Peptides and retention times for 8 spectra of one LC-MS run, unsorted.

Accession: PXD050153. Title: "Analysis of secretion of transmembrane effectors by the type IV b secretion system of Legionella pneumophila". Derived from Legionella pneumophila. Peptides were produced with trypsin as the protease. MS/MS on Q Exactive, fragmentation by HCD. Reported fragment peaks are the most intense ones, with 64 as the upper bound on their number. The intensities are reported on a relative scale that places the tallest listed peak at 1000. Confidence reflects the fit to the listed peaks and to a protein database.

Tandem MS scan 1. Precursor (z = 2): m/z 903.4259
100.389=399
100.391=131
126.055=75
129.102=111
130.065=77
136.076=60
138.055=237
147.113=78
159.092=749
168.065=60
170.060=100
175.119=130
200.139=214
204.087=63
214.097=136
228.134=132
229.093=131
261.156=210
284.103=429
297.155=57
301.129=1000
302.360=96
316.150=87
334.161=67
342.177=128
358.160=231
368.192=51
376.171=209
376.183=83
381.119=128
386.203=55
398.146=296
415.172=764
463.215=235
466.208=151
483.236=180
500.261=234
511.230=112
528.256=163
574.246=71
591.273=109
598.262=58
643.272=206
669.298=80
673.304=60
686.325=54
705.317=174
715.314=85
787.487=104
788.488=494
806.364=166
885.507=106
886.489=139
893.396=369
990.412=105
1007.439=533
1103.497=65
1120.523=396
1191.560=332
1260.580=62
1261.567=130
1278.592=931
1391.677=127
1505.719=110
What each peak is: 147.11 [y1], 261.16 [y2], 376.18 [y3], 463.22 [y4], 591.27 [y5], 705.32 [y6], 806.36 [y7], 893.40 [y8], 1007.44 [y9], 1120.52 [y10], 1191.56 [y11], 1278.59 [y12], 1391.68 [y13], 1505.72 [y14], 301.13 [b2], 415.17 [b3], 528.26 [b4], 686.33 [b6], 129.10 [y1-H2O], 574.25 [y5-NH3], 990.41 [y9-NH3], 1103.50 [y10-NH3], 1260.58 [y12-H2O], 1261.57 [y12-NH3], 284.10 [b2-NH3], 398.15 [b3-NH3], 511.23 [b4-NH3], 598.26 [b5-NH3], 669.30 [b6-NH3], 500.26 [a4], 200.14 [int. NI-CO], 228.13 [int. NI], 229.09 [int. NN], 342.18 [int. NNI], 386.20 [int. NISA], 159.09 [immonium W]
ID: WNNISALNSTNQSDNK
Confidence in the match: 99%
Next best: nothing close
Retention time: 22.1 min

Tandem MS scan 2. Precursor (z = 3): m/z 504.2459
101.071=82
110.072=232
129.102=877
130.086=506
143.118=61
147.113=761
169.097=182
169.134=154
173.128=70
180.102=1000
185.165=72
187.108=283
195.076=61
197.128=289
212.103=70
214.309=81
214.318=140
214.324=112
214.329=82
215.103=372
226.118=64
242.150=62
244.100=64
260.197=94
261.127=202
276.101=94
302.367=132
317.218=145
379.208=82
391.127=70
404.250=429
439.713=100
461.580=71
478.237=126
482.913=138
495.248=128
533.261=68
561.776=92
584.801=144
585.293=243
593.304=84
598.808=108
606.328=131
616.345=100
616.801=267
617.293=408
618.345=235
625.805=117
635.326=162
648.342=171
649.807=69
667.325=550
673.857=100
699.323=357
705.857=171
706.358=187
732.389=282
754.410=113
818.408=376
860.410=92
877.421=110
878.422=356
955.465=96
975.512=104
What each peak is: 147.11 [y1], 260.20 [y2], 317.22 [y3], 404.25 [y4], 618.35 [y6], 732.39 [y7], 975.51 [y9], 561.78 [y10++], 625.81 [y11++], 699.32 [y12++], 261.13 [b2], 129.10 [y1-H2O], 130.09 [y1-NH3], 616.80 [y11-H2O++], 617.29 [y11-NH3++], 667.33 [y12-CH4SO++], 197.13 [b2-CH4SO], 482.91 [precursor-CH4SO+++], 391.13 [int. QM(+15.99)D], 101.07 [immonium Q]
ID: LM(+15.99)QM(+15.99)DKNDVSGIK
Confidence in the match: 99%
Next best: nothing close
Retention time: 10.4 min

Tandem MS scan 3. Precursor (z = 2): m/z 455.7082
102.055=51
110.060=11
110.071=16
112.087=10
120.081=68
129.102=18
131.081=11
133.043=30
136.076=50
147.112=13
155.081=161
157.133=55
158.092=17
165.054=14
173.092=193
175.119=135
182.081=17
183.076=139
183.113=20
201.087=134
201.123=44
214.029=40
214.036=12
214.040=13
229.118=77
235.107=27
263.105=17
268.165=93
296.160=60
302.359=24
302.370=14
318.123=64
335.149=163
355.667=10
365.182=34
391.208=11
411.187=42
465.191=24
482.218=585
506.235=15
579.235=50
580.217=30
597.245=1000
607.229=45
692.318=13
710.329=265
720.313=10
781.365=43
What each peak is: 175.12 [y1], 335.15 [y2], 482.22 [y3], 597.25 [y4], 710.33 [y5], 355.67 [y5++], 781.37 [y6], 201.09 [b2], 158.09 [y1-NH3], 318.12 [y2-NH3], 465.19 [y3-NH3], 579.24 [y4-H2O], 580.22 [y4-NH3], 692.32 [y5-H2O], 183.08 [b2-H2O], 296.16 [b3-H2O], 411.19 [b4-H2O], 102.06 [a1], 173.09 [a2], 201.12 [int. ID-CO], 229.12 [int. ID], 112.09 [immonium R-NH3], 120.08 [immonium F], 133.04 [immonium C(cam)]
ID: EAIDFC(+57.02)R
Confidence in the match: 99%
Next best: nothing close
Retention time: 19.6 min

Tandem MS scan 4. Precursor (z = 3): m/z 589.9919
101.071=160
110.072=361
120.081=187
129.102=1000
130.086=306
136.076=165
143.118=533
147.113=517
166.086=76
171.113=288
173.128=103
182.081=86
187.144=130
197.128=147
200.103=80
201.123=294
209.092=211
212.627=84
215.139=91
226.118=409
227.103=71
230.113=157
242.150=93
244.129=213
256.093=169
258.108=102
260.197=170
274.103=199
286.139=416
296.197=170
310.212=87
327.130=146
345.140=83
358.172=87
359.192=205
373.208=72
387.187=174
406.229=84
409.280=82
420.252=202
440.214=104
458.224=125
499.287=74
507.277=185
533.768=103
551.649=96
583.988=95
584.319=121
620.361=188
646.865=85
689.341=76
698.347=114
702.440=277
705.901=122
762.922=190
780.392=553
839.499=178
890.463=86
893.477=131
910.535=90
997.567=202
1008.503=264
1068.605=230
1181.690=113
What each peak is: 147.11 [y1], 260.20 [y2], 187.14 [y3++], 702.44 [y6], 839.50 [y7], 420.25 [y7++], 910.54 [y8], 997.57 [y9], 499.29 [y9++], 1068.61 [y10], 1181.69 [y11], 705.90 [y13++], 762.92 [y14++], 551.65 [y15+++], 244.13 [b2], 358.17 [b3], 230.11 [b4++], 533.77 [b10++], 698.35 [b13++], 129.10 [y1-H2O], 130.09 [y1-NH3], 646.87 [y12-NH3++], 226.12 [b2-H2O], 227.10 [b2-NH3], 689.34 [b13-H2O++], 583.99 [precursor-H2O+++], 584.32 [precursor-NH3+++], 101.07 [immonium Q], 110.07 [immonium H]
ID: DKNTQLASAHISELLK
Confidence in the match: 99%
Next best: nothing close
Retention time: 28.8 min

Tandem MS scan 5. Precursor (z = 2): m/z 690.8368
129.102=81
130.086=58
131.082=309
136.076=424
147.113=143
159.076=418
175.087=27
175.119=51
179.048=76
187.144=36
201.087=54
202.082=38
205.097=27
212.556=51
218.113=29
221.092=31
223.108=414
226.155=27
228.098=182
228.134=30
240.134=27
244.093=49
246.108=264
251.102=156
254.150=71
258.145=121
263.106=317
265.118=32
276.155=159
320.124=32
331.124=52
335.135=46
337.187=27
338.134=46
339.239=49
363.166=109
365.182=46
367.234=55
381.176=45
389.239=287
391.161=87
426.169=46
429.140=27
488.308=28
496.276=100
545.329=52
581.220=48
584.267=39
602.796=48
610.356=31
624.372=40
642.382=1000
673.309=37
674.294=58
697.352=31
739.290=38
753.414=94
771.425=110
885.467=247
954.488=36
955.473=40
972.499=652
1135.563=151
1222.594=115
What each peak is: 147.11 [y1], 276.16 [y2], 389.24 [y3], 488.31 [y4], 545.33 [y5], 642.38 [y6], 771.43 [y7], 885.47 [y8], 972.50 [y9], 1135.56 [y10], 1222.59 [y11], 159.08 [b2], 246.11 [b3], 739.29 [b7], 129.10 [y1-H2O], 130.09 [y1-NH3], 258.15 [y2-H2O], 624.37 [y6-H2O], 753.41 [y7-H2O], 954.49 [y9-H2O], 955.47 [y9-NH3], 602.80 [y11-H2O++], 228.10 [b3-H2O], 391.16 [b4-H2O], 131.08 [a2], 218.11 [a3], 202.08 [int. SN], 223.11 [int. SY-CO], 244.09 [int. NE], 251.10 [int. SY], 254.15 [int. PGV], 320.12 [int. SYS-H2O], 331.12 [int. SNE], 338.13 [int. SYS], 367.23 [int. PGVI], 496.28 [int. PGVIE], 136.08 [immonium Y]
ID: SASYSNEPGVIEK
Confidence in the match: 99%
Next best: nothing close
Retention time: 15.8 min

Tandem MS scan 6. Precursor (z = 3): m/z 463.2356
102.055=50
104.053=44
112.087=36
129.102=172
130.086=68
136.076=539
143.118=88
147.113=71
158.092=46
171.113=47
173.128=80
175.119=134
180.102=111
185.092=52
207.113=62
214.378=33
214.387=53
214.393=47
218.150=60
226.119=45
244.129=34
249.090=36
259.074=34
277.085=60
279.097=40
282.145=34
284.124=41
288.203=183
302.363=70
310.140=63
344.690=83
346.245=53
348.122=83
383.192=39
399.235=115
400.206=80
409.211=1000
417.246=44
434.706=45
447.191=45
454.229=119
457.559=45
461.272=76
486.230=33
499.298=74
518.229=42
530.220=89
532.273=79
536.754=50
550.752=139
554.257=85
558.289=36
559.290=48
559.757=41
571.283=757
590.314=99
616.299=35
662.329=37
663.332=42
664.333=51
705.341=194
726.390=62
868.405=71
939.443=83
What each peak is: 175.12 [y1], 288.20 [y2], 417.25 [y3], 532.27 [y4], 344.69 [y5++], 409.21 [y6++], 559.76 [y9++], 616.30 [y10++], 399.24 [b3], 571.28 [b5], 486.23 [b8++], 550.75 [b9++], 158.09 [y1-NH3], 400.21 [y6-H2O++], 554.26 [b5-NH3], 457.56 [precursor-NH3+++], 530.22 [int. ERDE], 102.06 [immonium E], 112.09 [immonium R-NH3]
ID: RIEGDERDELR
Confidence in the match: 99%
Next best: nothing close
Retention time: 9.9 min

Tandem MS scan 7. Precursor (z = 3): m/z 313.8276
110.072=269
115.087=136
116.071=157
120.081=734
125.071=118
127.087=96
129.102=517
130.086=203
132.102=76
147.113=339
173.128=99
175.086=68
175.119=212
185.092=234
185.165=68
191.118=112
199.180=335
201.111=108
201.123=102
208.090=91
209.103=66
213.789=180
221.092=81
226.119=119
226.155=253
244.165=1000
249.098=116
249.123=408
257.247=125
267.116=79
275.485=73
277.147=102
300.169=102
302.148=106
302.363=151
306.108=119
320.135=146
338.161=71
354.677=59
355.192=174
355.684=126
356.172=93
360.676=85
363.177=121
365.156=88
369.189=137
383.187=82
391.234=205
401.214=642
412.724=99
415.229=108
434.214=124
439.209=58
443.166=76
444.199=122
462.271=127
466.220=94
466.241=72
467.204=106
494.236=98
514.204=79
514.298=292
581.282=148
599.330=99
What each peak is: 147.11 [y1], 244.17 [y2], 391.23 [y3], 462.27 [y4], 599.33 [y5], 300.17 [y5++], 412.72 [y7++], 275.49 [y7+++], 129.10 [y1-H2O], 130.09 [y1-NH3], 226.16 [y2-H2O], 355.68 [y6-NH3++], 185.09 [a2], 356.17 [int. HAF], 363.18 [int. PQH], 434.21 [int. PQHA], 581.28 [int. PQHAF], 110.07 [immonium H], 120.08 [immonium F]
ID: DPQHAFPK
Confidence in the match: 99%
Next best: nothing close
Retention time: 11.6 min

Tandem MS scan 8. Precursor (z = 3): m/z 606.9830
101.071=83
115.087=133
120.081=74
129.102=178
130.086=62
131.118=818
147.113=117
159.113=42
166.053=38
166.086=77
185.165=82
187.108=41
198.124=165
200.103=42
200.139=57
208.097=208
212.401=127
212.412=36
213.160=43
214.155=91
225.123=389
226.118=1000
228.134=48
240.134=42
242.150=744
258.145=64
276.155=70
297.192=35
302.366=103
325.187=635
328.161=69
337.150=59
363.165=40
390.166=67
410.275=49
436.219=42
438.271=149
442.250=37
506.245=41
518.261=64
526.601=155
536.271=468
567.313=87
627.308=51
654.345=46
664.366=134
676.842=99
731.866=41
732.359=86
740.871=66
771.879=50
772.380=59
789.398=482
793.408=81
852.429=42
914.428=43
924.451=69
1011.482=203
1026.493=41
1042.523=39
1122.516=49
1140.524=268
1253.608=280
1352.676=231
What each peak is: 147.11 [y1], 276.16 [y2], 536.27 [y4], 664.37 [y5], 793.41 [y6], 924.45 [y7], 1011.48 [y8], 506.25 [y8++], 1140.52 [y9], 1253.61 [y10], 627.31 [y10++], 1352.68 [y11], 676.84 [y11++], 740.87 [y12++], 789.40 [y13++], 526.60 [y13+++], 242.15 [b2], 129.10 [y1-H2O], 130.09 [y1-NH3], 258.15 [y2-H2O], 518.26 [y4-H2O], 1122.52 [y9-H2O], 731.87 [y12-H2O++], 732.36 [y12-NH3++], 225.12 [b2-NH3], 214.16 [a2], 185.17 [int. VI-CO], 198.12 [int. QP-CO], 200.14 [int. QV-CO], 213.16 [int. VI], 226.12 [int. QP], 228.13 [int. QV], 325.19 [int. PQV], 390.17 [int. PYE], 438.27 [int. PQVI], 567.31 [int. PQVIE], 654.35 [int. PQVIES], 101.07 [immonium Q]
ID: LQPQVIESMEKPYEK
Confidence in the match: 99%
Next best: nothing close
Retention time: 26.9 min